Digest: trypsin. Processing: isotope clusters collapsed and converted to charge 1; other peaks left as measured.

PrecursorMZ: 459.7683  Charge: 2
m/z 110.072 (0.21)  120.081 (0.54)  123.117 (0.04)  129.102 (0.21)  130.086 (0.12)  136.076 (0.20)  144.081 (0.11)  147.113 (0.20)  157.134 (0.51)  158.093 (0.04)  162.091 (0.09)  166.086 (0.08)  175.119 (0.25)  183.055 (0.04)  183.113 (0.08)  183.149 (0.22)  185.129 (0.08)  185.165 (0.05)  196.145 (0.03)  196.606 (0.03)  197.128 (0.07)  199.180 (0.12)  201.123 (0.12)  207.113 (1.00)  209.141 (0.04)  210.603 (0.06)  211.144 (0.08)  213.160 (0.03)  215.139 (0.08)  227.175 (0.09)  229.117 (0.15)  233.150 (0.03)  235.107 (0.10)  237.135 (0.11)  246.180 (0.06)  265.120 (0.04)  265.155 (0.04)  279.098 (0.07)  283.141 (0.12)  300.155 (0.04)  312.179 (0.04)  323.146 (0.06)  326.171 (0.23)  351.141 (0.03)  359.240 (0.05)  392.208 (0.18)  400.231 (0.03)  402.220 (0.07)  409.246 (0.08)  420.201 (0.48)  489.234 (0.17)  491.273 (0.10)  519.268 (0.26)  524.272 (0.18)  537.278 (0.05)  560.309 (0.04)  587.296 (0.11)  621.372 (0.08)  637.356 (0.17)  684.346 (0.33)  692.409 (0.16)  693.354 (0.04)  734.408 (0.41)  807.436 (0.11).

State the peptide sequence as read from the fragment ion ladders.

The precursor has m/z 459.7683 and charge 2+, which gives a neutral mass of 917.522 Da.

y ions in order from the C-terminus, measured from water plus a proton (19.018):
y1 147.113: +128.095 = K
y2 246.180: +99.067 = V
y3 409.246: +163.066 = Y
y4 524.272: +115.026 = D
y5 637.356: +113.084 = L/I
y6 734.408: +97.052 = P
Intact peptide (MH+) less the final y ion: 184.12 = a gap that may be A + L/I (this step gives no order)

That gives [gap 184.12]PLDYVK; these steps do not settle the rest. Any L could be I.

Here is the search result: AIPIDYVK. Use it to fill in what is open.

184.12 = AI (calculated 184.121)
Its calculated mass is 917.522 Da, and the precursor gives 917.522.

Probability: 0.99
Marked peaks: 129.102 y1-H2O, 130.086 y1-NH3, 136.076 Imm-Y, 147.113 y1, 157.134 a2, 185.129 b2, 246.180 y2, 326.171 int. PID, 409.246 y3, 489.234 int. PIDY, 524.272 y4, 637.356 y5, 734.408 y6